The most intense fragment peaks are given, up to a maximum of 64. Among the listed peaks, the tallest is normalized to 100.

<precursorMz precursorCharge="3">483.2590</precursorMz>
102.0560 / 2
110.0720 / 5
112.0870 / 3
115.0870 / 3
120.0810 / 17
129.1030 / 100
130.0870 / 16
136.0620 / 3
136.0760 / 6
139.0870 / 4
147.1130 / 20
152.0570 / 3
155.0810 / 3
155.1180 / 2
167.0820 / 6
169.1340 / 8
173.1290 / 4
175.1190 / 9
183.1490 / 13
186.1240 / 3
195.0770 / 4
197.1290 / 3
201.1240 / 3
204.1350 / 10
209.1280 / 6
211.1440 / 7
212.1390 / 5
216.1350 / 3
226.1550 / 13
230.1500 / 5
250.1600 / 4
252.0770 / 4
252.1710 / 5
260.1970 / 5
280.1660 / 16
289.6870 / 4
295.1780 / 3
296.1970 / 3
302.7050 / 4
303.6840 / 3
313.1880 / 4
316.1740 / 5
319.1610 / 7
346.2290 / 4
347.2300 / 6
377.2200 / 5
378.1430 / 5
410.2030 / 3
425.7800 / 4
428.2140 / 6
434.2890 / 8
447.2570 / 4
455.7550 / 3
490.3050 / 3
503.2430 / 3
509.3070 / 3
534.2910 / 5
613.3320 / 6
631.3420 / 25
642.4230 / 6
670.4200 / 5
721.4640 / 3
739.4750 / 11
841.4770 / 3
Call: TKPLS[+79.9663]PLPSKDGK (0.99)
Formula: C61H107N16O22P; Calculated monoisotopic mass: 1446.7483 Da; Precursor error: +4.7 ppm; Cleavages seen: 8 of 12; Observed mass: 1446.755 Da; Residues whose order the peaks leave open: T1-K2, P3-S5, P6-L7
Identified fragments: y1-H2O (129.1030) | y1-NH3 (130.0870) | y1 (147.1130) | y2-H2O (186.1240) | y2 (204.1350) | b2-H2O (212.1390) | b2 (230.1500) | internal PSK-H2O (295.1780) | b6-H3PO4²⁺ (303.6840) | internal PSK (313.1880) | y6²⁺ (316.1740) | y3 (319.1610) | internal PLS[+79.9663] (378.1430) | internal PSKD (428.2140) | y4 (447.2570) | y9-H3PO4²⁺ (455.7550) | b5-H3PO4 (509.3070) | y5 (534.2910) | y6-H2O (613.3320) | y6 (631.3420) | y8 (841.4770)

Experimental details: Organism: Neurospora crassa. Sample conditions: strain: FGSC 2489; genotype: wild type; medium: Vogel's salts, pre-grown on 2% sucrose; treatment: D-galacturonic acid + L-rhamnose; dose: 1 mM each; time: 2 minute; extract: IMAC phosphopeptide enrichment. Peptides were generated by digestion with trypsin. Note that the instrument was Q Exactive.